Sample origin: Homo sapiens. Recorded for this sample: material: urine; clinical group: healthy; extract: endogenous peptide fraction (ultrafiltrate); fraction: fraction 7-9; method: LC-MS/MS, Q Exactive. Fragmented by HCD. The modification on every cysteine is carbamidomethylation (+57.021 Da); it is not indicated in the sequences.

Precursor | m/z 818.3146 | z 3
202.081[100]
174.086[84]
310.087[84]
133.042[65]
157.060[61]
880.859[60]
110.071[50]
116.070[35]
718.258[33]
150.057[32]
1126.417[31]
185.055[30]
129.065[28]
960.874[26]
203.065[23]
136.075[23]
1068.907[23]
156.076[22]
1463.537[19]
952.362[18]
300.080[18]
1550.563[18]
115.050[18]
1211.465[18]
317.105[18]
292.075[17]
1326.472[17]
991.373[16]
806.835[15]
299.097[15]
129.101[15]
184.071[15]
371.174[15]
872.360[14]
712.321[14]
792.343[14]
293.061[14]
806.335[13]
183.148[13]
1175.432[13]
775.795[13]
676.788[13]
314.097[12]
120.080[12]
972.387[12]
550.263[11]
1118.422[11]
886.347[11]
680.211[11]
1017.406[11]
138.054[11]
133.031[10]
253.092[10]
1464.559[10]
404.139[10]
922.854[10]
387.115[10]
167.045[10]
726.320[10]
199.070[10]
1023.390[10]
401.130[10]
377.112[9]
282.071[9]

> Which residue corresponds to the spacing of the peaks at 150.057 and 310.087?
Gap: 160.030 | Match: cysteine (C) with carbamidomethylation | Residue mass: 160.031

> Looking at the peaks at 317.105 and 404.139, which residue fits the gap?
The spacing of 87.034 matches serine (S), whose residue mass is 87.032.

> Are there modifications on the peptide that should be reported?
No.

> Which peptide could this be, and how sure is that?
NSDSECPLSHDGYCLHDGVCM
Chance of being right: 0.99
Other contenders: none found

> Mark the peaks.
- 202.081: b2
- 174.086: a2
- 310.087: y2
- 133.042: imm(C(cam))
- 880.859: y15^2
- 110.071: imm(H)
- 718.258: y6
- 150.057: y1
- 1126.417: y19^2
- 185.055: b2-NH3
- 960.874: y16^2
- 203.065: int. SD
- 136.075: imm(Y)
- 1068.907: y18^2
- 1463.537: y12
- 300.080: b3-NH3
- 1550.563: y13
- 1211.465: y10
- 317.105: b3
- 292.075: y2-H2O
- 1326.472: y11
- 991.373: y8
- 299.097: b3-H2O
- 184.071: b2-H2O
- 371.174: int. CPL
- 775.795: y13^2
- 253.092: int. HD
- 404.139: b4
- 387.115: b4-NH3
- 377.112: int. SEC